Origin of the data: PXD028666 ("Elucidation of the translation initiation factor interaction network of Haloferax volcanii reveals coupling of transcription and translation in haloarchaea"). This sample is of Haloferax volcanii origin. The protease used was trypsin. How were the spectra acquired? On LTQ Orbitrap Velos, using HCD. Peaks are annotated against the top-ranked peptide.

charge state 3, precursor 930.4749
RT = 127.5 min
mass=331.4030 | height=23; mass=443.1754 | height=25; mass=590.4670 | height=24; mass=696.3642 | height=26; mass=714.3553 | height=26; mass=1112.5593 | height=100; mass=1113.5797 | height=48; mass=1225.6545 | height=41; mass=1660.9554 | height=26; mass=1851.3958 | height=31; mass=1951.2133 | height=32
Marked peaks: 696.36 y6+, 1112.56 b9+, 1225.65 b10+ +I, 443.18 int(PTDE)
Top hit: ILEQELRDDIPTDELEALSGYLEK
Match confidence: 60%
Observed mass: 2788.403 Da